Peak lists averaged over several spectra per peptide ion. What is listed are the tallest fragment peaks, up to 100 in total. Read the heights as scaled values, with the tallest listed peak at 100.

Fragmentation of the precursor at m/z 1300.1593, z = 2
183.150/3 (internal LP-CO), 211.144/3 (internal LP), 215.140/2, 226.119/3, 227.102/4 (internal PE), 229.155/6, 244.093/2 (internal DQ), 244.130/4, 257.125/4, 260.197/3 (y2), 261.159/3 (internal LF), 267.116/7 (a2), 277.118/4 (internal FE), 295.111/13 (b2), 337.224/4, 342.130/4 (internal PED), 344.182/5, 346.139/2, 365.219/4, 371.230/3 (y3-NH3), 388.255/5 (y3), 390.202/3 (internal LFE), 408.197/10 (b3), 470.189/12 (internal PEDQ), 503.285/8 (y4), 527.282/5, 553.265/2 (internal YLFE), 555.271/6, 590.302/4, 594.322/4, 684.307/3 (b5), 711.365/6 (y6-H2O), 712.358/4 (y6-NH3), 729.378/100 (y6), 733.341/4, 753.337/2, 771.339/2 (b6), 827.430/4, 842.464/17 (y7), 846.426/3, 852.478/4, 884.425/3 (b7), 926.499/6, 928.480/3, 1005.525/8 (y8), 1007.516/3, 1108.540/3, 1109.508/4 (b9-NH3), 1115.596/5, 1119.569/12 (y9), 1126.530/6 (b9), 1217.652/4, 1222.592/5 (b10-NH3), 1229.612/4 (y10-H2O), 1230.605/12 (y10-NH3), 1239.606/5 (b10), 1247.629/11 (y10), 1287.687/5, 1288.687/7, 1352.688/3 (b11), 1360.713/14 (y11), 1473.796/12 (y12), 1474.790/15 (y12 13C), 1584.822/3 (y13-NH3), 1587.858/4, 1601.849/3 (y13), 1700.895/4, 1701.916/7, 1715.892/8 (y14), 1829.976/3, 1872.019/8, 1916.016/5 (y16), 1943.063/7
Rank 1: MYLFESLNQLIQNYLPEDQIK (prob. 99%)
Cleavages seen: 16 of 20
Stretches of unproven order: M1-Y2, F4-E5, P16-E17, I20-K21

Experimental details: Source organism: Escherichia coli. Which fragmentation method? HCD.